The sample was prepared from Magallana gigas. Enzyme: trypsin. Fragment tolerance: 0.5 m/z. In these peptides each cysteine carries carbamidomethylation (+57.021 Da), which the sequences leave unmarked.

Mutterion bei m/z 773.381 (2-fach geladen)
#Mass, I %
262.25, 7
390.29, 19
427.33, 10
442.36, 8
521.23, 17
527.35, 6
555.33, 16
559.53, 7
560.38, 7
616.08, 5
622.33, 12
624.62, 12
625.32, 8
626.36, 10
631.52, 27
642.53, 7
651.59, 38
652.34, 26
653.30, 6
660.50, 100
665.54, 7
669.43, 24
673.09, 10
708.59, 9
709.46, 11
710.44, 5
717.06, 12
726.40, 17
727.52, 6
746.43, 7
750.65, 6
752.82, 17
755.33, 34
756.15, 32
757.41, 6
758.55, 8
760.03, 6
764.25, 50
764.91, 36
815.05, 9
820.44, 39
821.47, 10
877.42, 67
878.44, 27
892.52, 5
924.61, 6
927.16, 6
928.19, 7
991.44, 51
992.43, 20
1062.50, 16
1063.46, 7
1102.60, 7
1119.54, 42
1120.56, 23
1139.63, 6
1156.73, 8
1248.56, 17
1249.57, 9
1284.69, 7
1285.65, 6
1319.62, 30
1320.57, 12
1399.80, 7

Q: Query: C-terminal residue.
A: That is lysine (K).

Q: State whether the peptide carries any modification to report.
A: No, none to report.

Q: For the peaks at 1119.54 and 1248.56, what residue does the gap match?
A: The residue mass of glutamate (E) is 129.04, which matches the gap of 129.02.

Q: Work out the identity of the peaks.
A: 262.25: y(2)+ +DK | 390.29: y(4)+ +GA | 521.23: y(5)+ +M | 622.33: y(6)+ +T | 820.44: y(8)+ +PT | 877.42: y(9)+ +G | 991.44: y(10)+ +N | 1062.50: y(11)+ +A | 1119.54: y(12)+ +G | 560.38: y(12)++ | 1248.56: y(13)+ +E | 1319.62: y(14)+ +A | 660.50: y(14)++ | 717.06: y(15)++ +I | 427.33: b(4)+ | 555.33: b(6)+ +GA | 669.43: b(7)+ +N | 726.40: b(8)+ +G | 924.61: b(10)+ +PT | 1156.73: b(12)+ +TM | 1284.69: b(14)+ +GA | 1399.80: b(15)+ +D | 1102.60: y(12)-NH3+ | 709.46: b(8)-NH3+ | 1139.63: b(12)-NH3+ | 527.35: a(6)+ | 764.25: prec-H2O++ | 710.44: b(8)-NH3+ isotope | 727.52: b(8)+ isotope | 821.47: y(8)+ isotope | 878.44: y(9)+ isotope | 992.43: y(10)+ isotope | 1063.46: y(11)+ isotope | 1120.56: y(12)+ isotope | 1249.57: y(13)+ isotope | 1285.65: b(14)+ isotope | 1320.57: y(14)+ isotope

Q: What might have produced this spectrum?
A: IIAEGANGPTTMGADK
Est. probability: 99%

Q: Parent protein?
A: glutamate dehydrogenase [NAD(P)(+)] (CGI_10017227, K1QRQ2), residues 383 to 398 (other genes whose proteins hold it: 5).